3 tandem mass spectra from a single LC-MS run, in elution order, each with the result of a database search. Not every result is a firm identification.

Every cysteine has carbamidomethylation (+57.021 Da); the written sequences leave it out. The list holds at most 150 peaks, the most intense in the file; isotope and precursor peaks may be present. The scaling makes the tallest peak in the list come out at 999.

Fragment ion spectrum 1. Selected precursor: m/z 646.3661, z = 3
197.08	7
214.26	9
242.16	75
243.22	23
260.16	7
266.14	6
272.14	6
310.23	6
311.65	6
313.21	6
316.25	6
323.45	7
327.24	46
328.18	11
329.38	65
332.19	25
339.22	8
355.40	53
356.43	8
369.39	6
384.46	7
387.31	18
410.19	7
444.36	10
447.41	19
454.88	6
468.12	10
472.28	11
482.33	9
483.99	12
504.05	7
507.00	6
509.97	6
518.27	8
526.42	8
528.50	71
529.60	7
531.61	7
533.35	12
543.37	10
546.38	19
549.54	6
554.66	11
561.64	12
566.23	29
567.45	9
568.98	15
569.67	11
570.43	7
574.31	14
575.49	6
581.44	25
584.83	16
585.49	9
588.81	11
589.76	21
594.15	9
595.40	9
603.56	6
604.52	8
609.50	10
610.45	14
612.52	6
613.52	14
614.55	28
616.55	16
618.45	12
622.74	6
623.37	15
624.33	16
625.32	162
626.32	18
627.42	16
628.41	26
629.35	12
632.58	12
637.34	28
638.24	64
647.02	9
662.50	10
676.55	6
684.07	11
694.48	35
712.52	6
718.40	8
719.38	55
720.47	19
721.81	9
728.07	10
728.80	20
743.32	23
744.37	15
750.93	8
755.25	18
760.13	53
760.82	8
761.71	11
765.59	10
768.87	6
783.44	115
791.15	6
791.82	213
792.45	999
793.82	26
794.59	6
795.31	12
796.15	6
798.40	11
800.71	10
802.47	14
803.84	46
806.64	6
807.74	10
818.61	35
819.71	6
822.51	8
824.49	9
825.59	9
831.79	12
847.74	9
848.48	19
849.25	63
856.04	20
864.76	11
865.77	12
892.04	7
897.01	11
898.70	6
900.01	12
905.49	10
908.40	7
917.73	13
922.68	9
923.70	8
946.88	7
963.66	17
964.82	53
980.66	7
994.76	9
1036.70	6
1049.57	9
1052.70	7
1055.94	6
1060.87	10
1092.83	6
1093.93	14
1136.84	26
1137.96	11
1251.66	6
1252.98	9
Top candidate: AGLIPPKPM(+15.99)VVVGSKN(+0.98)GQK 90%
Marked peaks: 242.16: b_3 | 327.24: a_4 | 332.19: y_3 | 638.24: b_13(2+) | 719.38: y_7 | 720.47: y_7 13C | 743.32: y_14(2+) | 791.82: y_15(2+)

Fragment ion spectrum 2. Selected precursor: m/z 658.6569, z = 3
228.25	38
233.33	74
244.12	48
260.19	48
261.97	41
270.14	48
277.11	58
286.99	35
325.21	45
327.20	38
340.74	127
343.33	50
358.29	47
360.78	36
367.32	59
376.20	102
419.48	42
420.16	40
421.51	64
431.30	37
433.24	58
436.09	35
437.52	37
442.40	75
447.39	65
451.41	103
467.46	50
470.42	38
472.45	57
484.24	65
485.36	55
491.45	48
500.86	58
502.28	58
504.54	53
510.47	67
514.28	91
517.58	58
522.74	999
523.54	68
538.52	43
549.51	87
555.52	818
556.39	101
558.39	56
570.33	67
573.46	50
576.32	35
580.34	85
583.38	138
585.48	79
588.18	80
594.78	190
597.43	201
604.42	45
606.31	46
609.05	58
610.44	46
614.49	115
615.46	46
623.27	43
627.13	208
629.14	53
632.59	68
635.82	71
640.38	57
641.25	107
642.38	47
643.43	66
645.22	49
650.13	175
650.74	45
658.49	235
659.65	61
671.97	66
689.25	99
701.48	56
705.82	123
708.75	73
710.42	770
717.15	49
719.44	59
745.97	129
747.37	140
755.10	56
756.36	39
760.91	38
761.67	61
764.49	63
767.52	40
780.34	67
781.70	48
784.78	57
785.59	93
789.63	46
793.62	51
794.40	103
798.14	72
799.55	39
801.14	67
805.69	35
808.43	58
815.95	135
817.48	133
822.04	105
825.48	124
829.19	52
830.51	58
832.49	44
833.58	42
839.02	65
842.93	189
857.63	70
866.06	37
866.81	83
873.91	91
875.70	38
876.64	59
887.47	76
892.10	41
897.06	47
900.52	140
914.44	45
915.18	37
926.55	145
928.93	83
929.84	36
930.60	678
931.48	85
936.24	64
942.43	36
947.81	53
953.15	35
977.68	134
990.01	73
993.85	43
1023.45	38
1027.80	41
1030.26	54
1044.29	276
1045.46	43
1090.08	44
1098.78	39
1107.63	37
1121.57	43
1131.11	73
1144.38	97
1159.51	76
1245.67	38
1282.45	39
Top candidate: LKELAPYDPDW(+31.99)YYIR 85%; alternatively another sequence or form 15%
Marked peaks: 343.33: a_3 | 451.41: y_3 | 522.74: y_7(2+) | 555.52: b_5 | 556.39: b_5 13C | 580.34: y_8(2+) | 597.43: y_4-NH3 | 614.49: y_4 | 615.46: y_4 13C | 710.42: y_10(2+) | 745.97: y_11(2+) | 832.49: y_5 | 900.52: b_14(2+) | 930.60: b_8 | 931.48: b_8 13C

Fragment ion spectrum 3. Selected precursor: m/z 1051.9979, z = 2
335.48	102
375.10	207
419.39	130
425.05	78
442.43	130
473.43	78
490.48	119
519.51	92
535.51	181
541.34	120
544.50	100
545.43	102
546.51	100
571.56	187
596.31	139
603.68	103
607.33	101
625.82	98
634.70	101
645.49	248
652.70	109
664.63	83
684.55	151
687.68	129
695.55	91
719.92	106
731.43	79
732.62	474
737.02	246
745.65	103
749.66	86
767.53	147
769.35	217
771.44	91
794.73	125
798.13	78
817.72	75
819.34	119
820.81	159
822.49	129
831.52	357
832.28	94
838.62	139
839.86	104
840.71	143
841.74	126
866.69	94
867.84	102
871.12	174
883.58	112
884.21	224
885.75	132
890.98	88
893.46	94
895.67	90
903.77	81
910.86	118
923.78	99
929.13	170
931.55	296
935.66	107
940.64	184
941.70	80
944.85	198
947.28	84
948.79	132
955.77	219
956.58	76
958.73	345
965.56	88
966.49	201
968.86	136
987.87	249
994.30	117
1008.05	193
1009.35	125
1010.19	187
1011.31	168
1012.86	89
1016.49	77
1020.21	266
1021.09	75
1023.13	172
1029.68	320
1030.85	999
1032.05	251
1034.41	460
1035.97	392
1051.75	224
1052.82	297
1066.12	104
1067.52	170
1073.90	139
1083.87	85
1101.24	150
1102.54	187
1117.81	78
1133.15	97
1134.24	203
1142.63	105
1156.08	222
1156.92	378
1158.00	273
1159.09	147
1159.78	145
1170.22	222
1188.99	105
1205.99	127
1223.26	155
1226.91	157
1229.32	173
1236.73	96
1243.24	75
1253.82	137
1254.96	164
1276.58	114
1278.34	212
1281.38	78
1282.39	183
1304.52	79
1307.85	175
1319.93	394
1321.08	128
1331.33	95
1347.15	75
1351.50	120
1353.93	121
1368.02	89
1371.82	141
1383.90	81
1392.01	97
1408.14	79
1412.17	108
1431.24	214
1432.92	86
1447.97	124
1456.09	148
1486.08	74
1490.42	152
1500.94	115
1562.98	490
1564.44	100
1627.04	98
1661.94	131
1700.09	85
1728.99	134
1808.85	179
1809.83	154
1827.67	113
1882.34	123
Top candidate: M(+31.99)MFVDQVM(+15.99)ELVELDSLR 55%; alternatively MM(+31.99)FVDQVM(+15.99)ELVELDSLR 35%
Marked peaks (first sequence): 442.43: b_3 | 473.43: y_4-NH3 | 490.48: y_4 | 541.34: b_4 | 603.68: y_5 | 732.62: y_6 | 767.53: b_6-NH3 | 831.52: y_7 | 883.58: b_7 | 944.85: y_8 | 1030.85: b_8 | 1073.90: y_9 | 1142.63: b_9-NH3 | 1159.78: b_9 | 1319.93: y_11 | 1321.08: y_11 13C | 1371.82: b_11 | 1447.97: y_12 | 1500.94: b_12 | 1562.98: y_13 | 1661.94: y_14 | 1728.99: b_14

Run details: In terms of species, the sample is from Arabidopsis thaliana. The sample: material: plasma membrane fraction, GFP-trap co-immunoprecipitate. Proteins were cut into peptides with trypsin. Fragment spectra were generated by CID and measured on LTQ Orbitrap Elite. Fragments were measured at unit resolution, so match them within 0.5 m/z.